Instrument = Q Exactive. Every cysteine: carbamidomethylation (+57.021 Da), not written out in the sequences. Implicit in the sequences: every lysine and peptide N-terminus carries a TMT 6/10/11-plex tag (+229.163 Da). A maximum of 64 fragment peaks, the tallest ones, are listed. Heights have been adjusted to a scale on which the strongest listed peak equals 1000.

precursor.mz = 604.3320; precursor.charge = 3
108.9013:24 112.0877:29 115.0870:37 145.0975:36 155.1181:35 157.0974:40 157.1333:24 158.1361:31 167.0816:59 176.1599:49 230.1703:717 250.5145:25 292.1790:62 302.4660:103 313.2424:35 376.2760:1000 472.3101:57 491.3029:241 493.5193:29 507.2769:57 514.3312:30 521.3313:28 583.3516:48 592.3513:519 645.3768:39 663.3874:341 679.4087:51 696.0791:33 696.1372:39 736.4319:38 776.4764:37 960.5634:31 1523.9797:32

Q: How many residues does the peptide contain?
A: Peptide length = 12 residues.

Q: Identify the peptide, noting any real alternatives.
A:
* QRS(ph)LGPSLATDK [0.98]

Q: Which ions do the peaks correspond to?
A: 376.2760 y1, 230.1703 intact tag, 592.3513 y3, 663.3874 y4, 491.3029 y2, 292.1790 b3-H3PO4 2+, 583.3516 b3-H3PO4, 645.3768 y4-H2O, 776.4764 y5, 960.5634 y7, 514.3312 b2, 112.0877 imm(R-NH3)

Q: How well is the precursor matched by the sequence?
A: Taking 604.3325 as the calculated m/z, the error equals -0.8 ppm.

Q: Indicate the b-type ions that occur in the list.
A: b2.

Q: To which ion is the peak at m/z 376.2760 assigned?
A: You are looking at y1 at m/z 376.2760, which corresponds to the last residue (K), charge 1+.